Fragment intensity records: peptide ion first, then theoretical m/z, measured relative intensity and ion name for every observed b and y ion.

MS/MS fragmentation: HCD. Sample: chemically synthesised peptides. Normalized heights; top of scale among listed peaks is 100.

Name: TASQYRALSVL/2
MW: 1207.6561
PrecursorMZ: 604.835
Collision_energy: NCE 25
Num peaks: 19
132.102 48 y1
173.092 54 b2
231.170 44 y2
260.124 9 b3
318.202 13 y3
388.183 6 b4
446.238 14 b8^2+
489.754 42 b9^2+
518.793 12 y9^2+
539.288 19 b10^2+
658.425 15 y6
707.347 11 b6
778.384 15 b7
821.488 32 y7
891.468 66 b8
949.547 18 y8
978.500 100 b9
1036.579 80 y9
1077.569 55 b10

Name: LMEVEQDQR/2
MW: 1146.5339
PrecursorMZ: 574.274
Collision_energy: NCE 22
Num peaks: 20
175.119 5 y1
245.132 54 b2
273.635 1 y4^2+
303.178 18 y2
338.156 2 y5^2+
374.174 39 b3
387.691 1 y6^2+
418.204 10 y3
452.212 15 y7^2+
473.243 15 b4
517.732 23 y8^2+
546.263 21 y4
602.285 6 b5
675.306 53 y5
730.344 3 b6
774.374 45 y6
845.371 7 b7
903.417 100 y7
973.430 2 b8
1034.457 9 y8

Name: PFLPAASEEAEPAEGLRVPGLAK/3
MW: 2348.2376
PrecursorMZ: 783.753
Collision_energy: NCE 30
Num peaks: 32
147.113 4 y1
218.150 2 y2
245.128 100 b2
331.234 1 y3
358.213 34 b3
455.265 3 b4
455.795 1 y9^2+
485.308 10 y5
526.302 3 b5
584.377 2 y6
597.340 4 b6
604.362 11 y12^2+
668.883 3 y13^2+
684.372 1 b7
704.401 4 y14^2+
740.478 2 y7
768.923 6 y15^2+
833.444 4 y16^2+
876.960 12 y17^2+
910.583 4 y9
912.479 11 y18^2+
947.997 8 y19^2+
996.523 79 y20^2+
1013.494 2 b10
1039.626 2 y10
1053.066 9 y21^2+
1126.600 2 y22^2+
1142.536 2 b11
1207.716 22 y12
1336.758 3 y13
1407.795 3 y14
1536.838 2 y15

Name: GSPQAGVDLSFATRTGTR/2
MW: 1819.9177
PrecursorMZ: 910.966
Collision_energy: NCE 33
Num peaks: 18
175.119 17 y1
370.172 3 b4
434.236 6 y4
441.209 3 b5
498.765 2 y9^2+
555.307 100 y10^2+
597.299 2 b7
612.820 7 y11^2+
690.865 3 y13^2+
691.385 2 y6
712.326 7 b8
726.384 7 y14^2+
838.939 46 y16^2+
882.455 3 y17^2+
996.522 5 y9
1109.606 21 y10
1224.633 6 y11
1380.723 3 y13

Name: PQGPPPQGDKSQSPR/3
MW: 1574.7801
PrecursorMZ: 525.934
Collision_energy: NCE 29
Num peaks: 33
175.119 1 y1
226.119 30 b2
272.172 1 y2
283.140 8 b3
287.651 1 y5^2+
351.698 3 y6^2+
359.204 2 y3
380.193 4 b4
409.212 1 y7^2+
437.723 3 y8^2+
477.246 4 b5
487.262 2 y4
501.752 1 y9^2+
501.754 1 b10^2+
545.270 1 b11^2+
550.278 8 y10^2+
574.294 8 y5
574.298 8 b6
598.805 23 y11^2+
609.299 1 b12^2+
647.331 24 y12^2+
652.815 1 b13^2+
675.842 100 y13^2+
702.389 4 y6
739.871 11 y14^2+
759.378 1 b8
817.416 1 y7
874.438 5 y8
1002.496 1 y9
1002.500 1 b10
1099.549 5 y10
1196.602 6 y11
1293.655 1 y12

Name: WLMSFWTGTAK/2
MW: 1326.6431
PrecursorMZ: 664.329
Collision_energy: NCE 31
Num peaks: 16
147.113 3 y1
218.150 3 y2
300.171 44 b2
319.198 3 y3
376.219 11 y4
405.711 1 y7^2+
431.211 3 b3
477.267 17 y5
514.747 1 y9^2+
518.243 1 b4
663.346 19 y6
665.312 1 b5
810.414 16 y7
897.446 42 y8
1028.487 100 y9
1141.571 19 y10

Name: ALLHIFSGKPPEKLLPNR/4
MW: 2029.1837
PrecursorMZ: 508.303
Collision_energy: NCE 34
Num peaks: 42
175.119 14 y1
185.128 16 b2
193.611 9 y3^2+
250.153 2 y4^2+
289.162 4 y2
298.213 1 b3
355.213 11 y9^3+
355.547 6 b10^3+
370.742 3 y6^2+
386.215 100 y3
435.264 25 y7^2+
435.271 25 b4
483.790 22 y8^2+
484.290 12 b9^2+
494.952 1 y13^3+
499.299 34 y4
511.305 4 b14^3+
532.317 89 y9^2+
532.816 55 b10^2+
548.355 16 b5
548.999 1 b15^3+
578.333 24 y15^3+
612.383 21 y5
616.028 10 y16^3+
624.875 4 y11^2+
645.864 4 b12^2+
653.723 4 y17^3+
668.391 13 y12^2+
695.424 6 b6
709.911 5 b13^2+
740.478 8 y6
741.925 25 y13^2+
766.453 3 b14^2+
782.456 2 b7
798.467 17 y14^2+
839.477 3 b8
866.996 1 y15^2+
869.520 3 y7
966.573 10 y8
967.572 7 b9
1063.626 18 y9
1064.625 11 b10

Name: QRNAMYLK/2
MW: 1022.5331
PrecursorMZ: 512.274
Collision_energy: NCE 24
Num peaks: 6
147.113 100 y1
260.197 86 y2
448.245 83 y7^2+
764.351 42 b6
877.435 35 b7
895.482 10 y7

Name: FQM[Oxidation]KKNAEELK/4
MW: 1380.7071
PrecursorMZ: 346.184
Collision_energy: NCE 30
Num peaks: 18
130.602 2 y2^2+
147.113 100 y1
260.197 66 y2
276.134 27 b2
276.136 27 b4^2+
295.163 3 y5^2+
352.185 4 y6^2+
389.239 21 y3
397.205 7 b6^2+
412.220 4 y10^3+
423.170 3 b3
432.723 6 b7^2+
480.280 5 y8^2+
497.245 6 b8^2+
518.282 16 y4
553.797 2 y9^2+
589.319 17 y5
703.362 3 y6

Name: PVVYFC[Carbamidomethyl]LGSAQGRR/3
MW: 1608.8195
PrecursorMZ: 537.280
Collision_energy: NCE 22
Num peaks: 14
175.119 1 y1
197.128 23 b2
296.197 8 b3
366.199 1 y7^2+
422.741 1 y8^2+
459.260 1 b4
502.756 3 y9^2+
576.291 12 y10^2+
606.329 1 b5
657.822 37 y11^2+
674.369 1 y6
707.356 100 y12^2+
718.361 1 b13^2+
756.891 16 y13^2+